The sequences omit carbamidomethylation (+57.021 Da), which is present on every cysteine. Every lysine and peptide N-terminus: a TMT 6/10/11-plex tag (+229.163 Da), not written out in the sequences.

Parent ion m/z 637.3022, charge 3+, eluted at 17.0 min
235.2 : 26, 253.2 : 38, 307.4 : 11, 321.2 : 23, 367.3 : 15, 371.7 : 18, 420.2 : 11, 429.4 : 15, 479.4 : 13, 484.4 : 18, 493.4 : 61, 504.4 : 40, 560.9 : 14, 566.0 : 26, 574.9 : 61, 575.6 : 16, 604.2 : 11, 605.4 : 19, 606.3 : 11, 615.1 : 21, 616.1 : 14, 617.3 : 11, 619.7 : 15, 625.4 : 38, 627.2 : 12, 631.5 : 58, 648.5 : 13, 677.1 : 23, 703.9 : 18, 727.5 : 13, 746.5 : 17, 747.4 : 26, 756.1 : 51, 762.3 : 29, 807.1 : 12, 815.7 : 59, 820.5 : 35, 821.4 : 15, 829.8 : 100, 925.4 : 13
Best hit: HHHTDGAYFGTGFPH
Reliability: very strong, 99%
Modifications: only the fixed ones | Theoretical neutral mass: 1908.8859 Da | Bond coverage: 12 of 14 | Termini: one end was not made by the enzyme | Residues the ladder does not order: G6-A7, P14-H15
Annotated peaks: 235.2 (y(2)-H2O); 253.2 (y(2)); 321.2 (b(3)^2+); 367.3 (b(1)); 371.7 (b(4)^2+); 429.4 (b(5)^2+); 484.4 (b(7)-H2O^2+); 493.4 (b(7)^2+); 504.4 (b(2)); 566.0 (b(8)-H2O^2+); 574.9 (b(8)^2+); 631.5 (precursor-H2O^3+); 648.5 (b(9)^2+); 677.1 (b(10)^2+); 703.9 (y(13)^2+); 727.5 (b(11)^2+); 756.1 (b(12)^2+); 762.3 (y(7)); 820.5 (b(13)-H2O^2+); 829.8 (b(13)^2+); 925.4 (y(8))

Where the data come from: Organisms in this study: Homo sapiens and Mus musculus. Experimental condition: material: sorted blood reticulocytes; method: TMT multiplexed, SPS-MS3 with FAIMS; fraction: BPRP fraction 01. The enzyme used for digestion was trypsin. Precursors were fragmented using CID. Fragment masses are of low resolution, good to about 0.5 m/z.